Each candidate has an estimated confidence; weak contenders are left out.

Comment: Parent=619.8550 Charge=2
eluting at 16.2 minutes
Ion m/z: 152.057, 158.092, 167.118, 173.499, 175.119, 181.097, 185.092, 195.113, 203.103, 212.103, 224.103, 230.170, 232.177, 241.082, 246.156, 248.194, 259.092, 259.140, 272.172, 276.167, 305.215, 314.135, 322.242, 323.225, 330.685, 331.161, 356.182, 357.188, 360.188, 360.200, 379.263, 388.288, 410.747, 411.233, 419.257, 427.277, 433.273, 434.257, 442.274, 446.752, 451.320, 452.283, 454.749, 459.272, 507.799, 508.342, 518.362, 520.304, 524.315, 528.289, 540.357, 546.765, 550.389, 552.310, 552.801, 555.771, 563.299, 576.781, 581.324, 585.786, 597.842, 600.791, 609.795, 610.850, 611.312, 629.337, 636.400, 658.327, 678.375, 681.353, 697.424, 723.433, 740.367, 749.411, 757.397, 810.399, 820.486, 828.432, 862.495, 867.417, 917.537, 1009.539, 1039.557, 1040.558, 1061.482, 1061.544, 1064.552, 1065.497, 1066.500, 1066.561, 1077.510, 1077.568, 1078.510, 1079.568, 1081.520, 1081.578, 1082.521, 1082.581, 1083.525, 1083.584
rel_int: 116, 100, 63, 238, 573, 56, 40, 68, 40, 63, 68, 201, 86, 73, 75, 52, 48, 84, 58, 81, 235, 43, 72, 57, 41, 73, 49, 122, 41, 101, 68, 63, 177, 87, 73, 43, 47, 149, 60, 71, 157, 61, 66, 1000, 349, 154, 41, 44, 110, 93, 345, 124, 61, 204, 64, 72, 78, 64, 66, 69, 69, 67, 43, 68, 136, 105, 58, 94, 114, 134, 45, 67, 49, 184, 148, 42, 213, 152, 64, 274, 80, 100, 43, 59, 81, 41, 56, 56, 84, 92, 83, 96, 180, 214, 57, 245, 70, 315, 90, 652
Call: [+304.2071]-NTTGALTTR [strong, 90%]
Mods: a TMTpro tag on the N-terminus | Precursor error: +0.3 ppm | Share of listed intensity explained: 14% | Bond coverage: 7 of 8 | Neutral mass: 1237.695 Da | Order not shown by the fragments: T3-G4
Fragment matches:
y1-NH3+: 158.092
y1+: 175.119
y2-NH3+: 259.140
y2+: 276.167
whole tag: 305.215
y3-NH3+: 360.188
b1+: 419.257
b2+: 520.304
p-H2O++: 610.850
b4+: 678.375
b5+: 749.411
b6+: 862.495

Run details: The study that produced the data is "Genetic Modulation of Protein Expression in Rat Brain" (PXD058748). The sample originates from Rattus norvegicus. Experimental condition: material: whole brain. Digestion: trypsin. The peptide ions were fragmented by HCD; the mass spectrometer was Orbitrap Fusion.